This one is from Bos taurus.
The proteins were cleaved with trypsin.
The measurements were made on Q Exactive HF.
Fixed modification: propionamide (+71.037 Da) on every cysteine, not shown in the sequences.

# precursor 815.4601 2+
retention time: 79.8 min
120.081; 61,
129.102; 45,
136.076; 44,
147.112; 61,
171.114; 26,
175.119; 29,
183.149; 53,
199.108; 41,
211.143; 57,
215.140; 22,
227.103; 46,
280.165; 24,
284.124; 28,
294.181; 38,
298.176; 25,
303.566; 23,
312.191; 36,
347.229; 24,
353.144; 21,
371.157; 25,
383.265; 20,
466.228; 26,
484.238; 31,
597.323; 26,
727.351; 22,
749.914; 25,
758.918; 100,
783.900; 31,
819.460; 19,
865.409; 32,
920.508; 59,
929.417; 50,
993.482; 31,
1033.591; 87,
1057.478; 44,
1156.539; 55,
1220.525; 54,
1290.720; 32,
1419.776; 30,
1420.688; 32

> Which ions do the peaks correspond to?
y1-H2O 129.10
y1 147.11
a2 183.15
int PE-CO 199.11
b2 211.14
int LT 215.14
int PE 227.10
int PEG 284.12
a3 312.19
y3 347.23
int PEGS 371.16
b5-H2O 466.23
b5 484.24
b6 597.32
y14-H2O++ 749.91
y14++ 758.92
y7 819.46
y8 920.51
y9 1033.59
y12 1290.72
y13 1419.78

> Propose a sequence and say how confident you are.
1. IPEGSILTLDMLTVK, 99%

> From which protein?
N-acetylneuraminate-9-phosphate synthase (NANS, Q1RMX7), residues 301 to 315.